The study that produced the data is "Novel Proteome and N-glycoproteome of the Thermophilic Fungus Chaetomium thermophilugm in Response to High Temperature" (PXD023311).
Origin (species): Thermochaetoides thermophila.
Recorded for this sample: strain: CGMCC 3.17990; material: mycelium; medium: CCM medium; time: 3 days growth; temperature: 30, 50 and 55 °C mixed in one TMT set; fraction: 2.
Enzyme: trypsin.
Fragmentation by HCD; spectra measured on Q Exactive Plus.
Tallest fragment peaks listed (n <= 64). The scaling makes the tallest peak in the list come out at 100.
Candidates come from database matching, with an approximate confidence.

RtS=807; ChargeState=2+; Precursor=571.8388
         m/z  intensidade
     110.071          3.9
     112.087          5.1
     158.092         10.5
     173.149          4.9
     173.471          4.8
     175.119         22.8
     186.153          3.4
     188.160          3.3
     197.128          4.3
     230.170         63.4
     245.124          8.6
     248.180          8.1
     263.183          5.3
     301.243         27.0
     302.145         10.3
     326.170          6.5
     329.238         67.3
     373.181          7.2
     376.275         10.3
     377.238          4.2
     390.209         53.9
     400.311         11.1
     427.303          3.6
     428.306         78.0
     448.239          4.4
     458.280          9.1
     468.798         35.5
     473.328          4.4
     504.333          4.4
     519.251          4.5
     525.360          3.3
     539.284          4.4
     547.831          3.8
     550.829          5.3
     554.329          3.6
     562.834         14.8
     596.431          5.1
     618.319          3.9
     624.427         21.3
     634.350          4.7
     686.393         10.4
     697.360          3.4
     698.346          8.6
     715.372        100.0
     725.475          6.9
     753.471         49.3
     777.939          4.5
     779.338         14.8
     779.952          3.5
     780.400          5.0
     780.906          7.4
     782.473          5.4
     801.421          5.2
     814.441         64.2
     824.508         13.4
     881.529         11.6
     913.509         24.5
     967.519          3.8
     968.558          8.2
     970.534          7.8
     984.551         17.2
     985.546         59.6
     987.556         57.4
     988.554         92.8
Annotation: 715.37 -> y(7), 428.31 -> b(2), 329.24 -> b(1), 814.44 -> y(8), 230.17 -> cleaved tag, 390.21 -> y(4), 753.47 -> b(5), 301.24 -> a(1), 175.12 -> y(1), 624.43 -> b(4), 562.83 -> prec-H2O(2+), 824.51 -> b(6), 881.53 -> b(7), 400.31 -> a(2), 158.09 -> y(1)-NH3, 302.15 -> y(3)-NH3, 698.35 -> y(7)-NH3, 245.12 -> y(2)-NH3, 968.56 -> b(8), 373.18 -> y(4)-NH3, 725.48 -> a(5), 326.17 -> int(PVE), 596.43 -> a(4), 112.09 -> imm. R-NH3, 519.25 -> y(5), 197.13 -> int(VP), 618.32 -> y(6), 697.36 -> y(7)-H2O, 525.36 -> b(3)
Putative peptide: [+229.1629]-VVPVEAGSR
Chance of being right: 99%
Other contenders: n/a
Modified residues: a TMT 6/10/11-plex tag on the N-terminus | Calculated mass: 1141.6658 Da | Error: -2.4 ppm | Share of listed intensity explained: 61% | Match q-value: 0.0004 | From protein: Tryptophan synthase (CTHT_0000630, G0RYU7) | Location: 457-465